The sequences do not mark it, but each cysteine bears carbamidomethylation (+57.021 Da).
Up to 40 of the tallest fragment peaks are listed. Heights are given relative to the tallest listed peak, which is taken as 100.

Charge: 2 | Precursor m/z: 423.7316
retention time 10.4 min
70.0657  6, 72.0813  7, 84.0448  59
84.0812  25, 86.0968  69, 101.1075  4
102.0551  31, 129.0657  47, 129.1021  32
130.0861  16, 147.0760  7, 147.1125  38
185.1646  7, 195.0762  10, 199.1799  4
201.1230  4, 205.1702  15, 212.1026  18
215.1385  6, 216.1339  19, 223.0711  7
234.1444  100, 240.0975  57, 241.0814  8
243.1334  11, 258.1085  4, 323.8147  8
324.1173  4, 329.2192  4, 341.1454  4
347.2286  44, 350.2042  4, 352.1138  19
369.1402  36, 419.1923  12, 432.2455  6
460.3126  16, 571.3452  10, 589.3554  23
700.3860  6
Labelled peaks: y2 (234.1444); imm L/I (86.0968); imm E-H2O (84.0448); b2-H2O (240.0975); y3 (347.2286); y1 (147.1125); b3-H2O (369.1402); y1-H2O (129.1021); a1 (102.0551); imm K-NH3 (84.0812); y5 (589.3554); y2-H2O (216.1339); y1-NH3 (130.0861); y4 (460.3126); int. EL (243.1334); y5-H2O (571.3452); b2-NH3 (241.0814); int. EL-CO (215.1385); y6-NH3 (700.3860); imm K (101.1075); y6-H2O 2+ (350.2042); b2 (258.1085); int. LS (201.1230); y3-H2O (329.2192)
Sequence: EQELLSK
P(correct): 99%
Elemental formula: C36H63N9O14; Theoretical neutral mass: 845.4494 Da; Error: -0.9 ppm; From protein: Titin (Ttn, A2ASS6); Residues: 4038-4044; Neutral mass: 845.449 Da; Stretches of unproven order: E1-Q2

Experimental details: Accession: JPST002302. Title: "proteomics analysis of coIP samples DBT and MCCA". Species: Mus musculus. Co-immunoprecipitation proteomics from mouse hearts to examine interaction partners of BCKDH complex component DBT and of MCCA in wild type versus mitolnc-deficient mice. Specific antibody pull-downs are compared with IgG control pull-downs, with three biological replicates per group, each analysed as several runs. The sample: treatment: IgG control pull-down. Proteins were digested with trypsin. Data were collected with HCD fragmentation on Q Exactive.